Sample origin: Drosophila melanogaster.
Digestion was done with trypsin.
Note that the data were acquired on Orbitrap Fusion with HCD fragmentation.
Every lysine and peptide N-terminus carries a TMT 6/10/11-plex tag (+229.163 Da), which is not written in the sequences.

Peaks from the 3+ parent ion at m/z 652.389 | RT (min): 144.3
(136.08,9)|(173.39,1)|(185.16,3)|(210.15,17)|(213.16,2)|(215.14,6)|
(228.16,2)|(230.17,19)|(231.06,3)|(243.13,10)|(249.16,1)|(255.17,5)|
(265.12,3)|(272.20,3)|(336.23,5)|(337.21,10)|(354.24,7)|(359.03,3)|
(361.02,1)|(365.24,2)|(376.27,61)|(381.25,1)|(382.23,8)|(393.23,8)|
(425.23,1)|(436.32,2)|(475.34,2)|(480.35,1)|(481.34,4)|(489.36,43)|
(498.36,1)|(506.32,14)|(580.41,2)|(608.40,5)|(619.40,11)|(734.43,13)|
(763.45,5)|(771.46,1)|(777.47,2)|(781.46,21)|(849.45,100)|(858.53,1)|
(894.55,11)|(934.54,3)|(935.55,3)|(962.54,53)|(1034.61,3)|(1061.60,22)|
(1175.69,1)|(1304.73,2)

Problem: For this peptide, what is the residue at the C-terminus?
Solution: K = lysine.

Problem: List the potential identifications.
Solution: YLLDDLVLEYIK (near certain)

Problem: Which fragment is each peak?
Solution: 136.08 imm(Y); 185.16 int. LV-CO; 213.16 int. LV; 215.14 int. LE-CO; 230.17 intact tag; 231.06 int. DD; 243.13 int. LE; 365.24 a1; 376.27 y1; 382.23 y4-H2O²⁺; 393.23 b1; 489.36 y2; 506.32 b2; 619.40 b3; 734.43 b4; 763.45 y4-H2O; 781.46 y4; 849.45 b5; 894.55 y5; 934.54 a6; 935.55 a6 M+1; 962.54 b6; 1061.60 b7

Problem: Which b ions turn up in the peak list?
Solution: b1, b2, b3, b4, b5, b6 and b7.

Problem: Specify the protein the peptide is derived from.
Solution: Nicotinamide-nucleotide adenylyltransferase (Nmnat, Q9VC03), residues 266 to 277.

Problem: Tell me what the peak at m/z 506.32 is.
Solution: That's b2 at m/z 506.32, in other words the first 2 residues (YL), charge 1+.

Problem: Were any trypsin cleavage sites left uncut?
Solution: There are none.